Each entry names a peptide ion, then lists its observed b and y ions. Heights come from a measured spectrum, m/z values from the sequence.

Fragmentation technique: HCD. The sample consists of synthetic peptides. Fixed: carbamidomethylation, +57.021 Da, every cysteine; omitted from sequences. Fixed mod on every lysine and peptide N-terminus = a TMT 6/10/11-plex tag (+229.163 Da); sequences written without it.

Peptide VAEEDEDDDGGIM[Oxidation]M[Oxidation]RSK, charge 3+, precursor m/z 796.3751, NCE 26
310.208 17 y3(2+)
329.239 60 b1
376.276 23 y1
383.726 3 y4(2+)
400.276 27 b2
463.308 30 y2
529.318 40 b3
570.807 57 y8(2+)
628.320 17 y9(2+)
658.361 30 b4
685.834 10 y10(2+)
773.388 67 b5
902.430 23 b6
962.909 3 b15(2+)
1017.457 53 b7
1132.484 73 b8
1247.511 100 b9
1304.533 7 b10
1361.554 13 b11
1474.638 3 b12

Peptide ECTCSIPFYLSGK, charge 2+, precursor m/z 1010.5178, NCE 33
359.213 26 b1
376.276 18 y1
433.297 29 y2
519.243 14 b2
520.329 44 y3
620.291 10 b3
633.413 22 y4
780.322 15 b4
796.477 14 y5
867.354 53 b5
943.545 5 y6
980.438 67 b6
1040.598 100 y7
1077.491 2 b7
1153.682 5 y8
1224.559 5 b8
1240.714 4 y9
1387.622 5 b9
1400.745 3 y10
1500.706 3 b10
1587.739 1 b11
1661.823 2 y12

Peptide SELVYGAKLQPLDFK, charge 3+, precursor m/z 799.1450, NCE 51
317.202 34 b1
376.231 1 y4(2+)
376.276 20 y1
446.245 100 b2
523.344 28 y2
559.329 53 b3
638.371 5 y3
653.892 2 b8(2+)
658.397 28 b4
751.455 2 y4
821.461 6 b5
848.508 6 y5
878.482 9 b6
949.519 4 b7

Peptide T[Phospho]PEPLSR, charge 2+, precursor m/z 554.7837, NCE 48
175.119 57 y1
262.151 10 y2
375.235 4 y3
411.184 12 b1
472.288 100 y4
601.330 10 y5
637.280 7 b3
698.383 30 y6